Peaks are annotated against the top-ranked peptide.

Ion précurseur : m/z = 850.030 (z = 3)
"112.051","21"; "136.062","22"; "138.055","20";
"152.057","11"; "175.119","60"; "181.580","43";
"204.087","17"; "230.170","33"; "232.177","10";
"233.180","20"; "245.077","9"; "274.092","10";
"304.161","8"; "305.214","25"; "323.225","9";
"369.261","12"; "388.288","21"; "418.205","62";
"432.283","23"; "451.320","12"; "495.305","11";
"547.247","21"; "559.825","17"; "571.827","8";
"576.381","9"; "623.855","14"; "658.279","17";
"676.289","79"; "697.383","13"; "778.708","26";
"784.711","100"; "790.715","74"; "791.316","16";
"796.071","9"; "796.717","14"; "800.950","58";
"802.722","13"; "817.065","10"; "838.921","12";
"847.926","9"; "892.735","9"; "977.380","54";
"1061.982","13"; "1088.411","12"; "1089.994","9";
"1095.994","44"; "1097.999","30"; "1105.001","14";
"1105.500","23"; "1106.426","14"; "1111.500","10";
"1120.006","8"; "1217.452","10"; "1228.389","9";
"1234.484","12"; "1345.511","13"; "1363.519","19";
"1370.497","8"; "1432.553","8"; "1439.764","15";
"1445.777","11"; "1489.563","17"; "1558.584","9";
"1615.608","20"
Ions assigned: 175.119 -> y1 | 304.161 -> y2 | 418.205 -> y4 | 547.247 -> y5 | 676.289 -> y6 | 791.316 -> y7 | 977.380 -> y9 | 1106.426 -> y10 | 1234.484 -> y11 | 1363.519 -> y12 | 369.261 -> b1^2 | 658.279 -> y6-18 | 1088.411 -> y10-18 | 1217.452 -> y11-17 | 1345.511 -> y12-18 | 1432.553 -> y13-98 | 1489.563 -> y14-98 | 432.283 -> b3-98^2 | 305.214 -> tag ion
Peptide call: [+304.2071]-K[+304.2071]GS[+79.9663]GS[+79.9663]EQEGEDEEGGER (prob. 0.99)
Modified residues: a TMTpro tag on the N-terminus, a TMTpro tag on K1, phosphorylation on S3 and phosphorylation on S5 | Elemental formula: C83[13C]14H158N24[15N]4O47P2 | Share of listed intensity explained: 35% | Cleavages seen: 11 of 16 | Source protein: RNA polymerase-associated protein CTR9 homolog (CTR9, Q6PD62) | Location: 939-955 | Organism: Homo sapiens | Precursor neutral mass: 2547.068 Da

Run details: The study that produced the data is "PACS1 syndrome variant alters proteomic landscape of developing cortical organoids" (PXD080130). The biological source of the sample is Homo sapiens. The sample: material: cortical organoids. The sample was digested using trypsin. Acquisition: HCD on Orbitrap Fusion Lumos.